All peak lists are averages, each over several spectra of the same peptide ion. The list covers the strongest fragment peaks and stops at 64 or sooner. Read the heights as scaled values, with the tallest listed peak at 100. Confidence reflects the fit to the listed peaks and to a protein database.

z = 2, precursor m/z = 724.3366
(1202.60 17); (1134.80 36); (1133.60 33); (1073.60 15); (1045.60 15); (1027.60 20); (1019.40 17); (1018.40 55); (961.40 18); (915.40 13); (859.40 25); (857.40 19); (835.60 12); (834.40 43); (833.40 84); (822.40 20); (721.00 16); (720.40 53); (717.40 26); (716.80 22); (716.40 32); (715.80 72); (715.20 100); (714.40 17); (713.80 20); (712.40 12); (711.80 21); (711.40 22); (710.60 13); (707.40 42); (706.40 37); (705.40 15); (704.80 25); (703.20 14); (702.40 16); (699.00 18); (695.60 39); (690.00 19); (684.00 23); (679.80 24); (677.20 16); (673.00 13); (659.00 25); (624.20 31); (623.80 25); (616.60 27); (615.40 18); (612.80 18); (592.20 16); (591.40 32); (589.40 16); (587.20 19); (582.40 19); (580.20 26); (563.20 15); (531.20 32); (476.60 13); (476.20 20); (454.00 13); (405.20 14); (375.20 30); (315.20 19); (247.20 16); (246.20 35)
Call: SNLDGQLEDTEAR
Reliability: 99%
Mods: none; Molecular formula: C57H94N18O26; Calculated mass: 1446.6587 Da; Bonds covered: 10 of 12
Labelled peaks: 246.20 = y2; 315.20 = b3; 375.20 = y3; 476.20 = y4; 591.40 = y5; 615.40 = b6; 624.20 = y11++; 711.40 = b7-NH3; 715.20 = precursor-H2O++; 720.40 = y6; 833.40 = y7; 834.40 = y7 isotope; 857.40 = b8; 961.40 = y8; 1018.40 = y9; 1019.40 = y9 isotope; 1073.60 = b10; 1133.60 = y10; 1202.60 = b11

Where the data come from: Taxonomy: Danio rerio. The experiment used CID for fragmentation. Expect fragment mass errors of up to 0.5 m/z.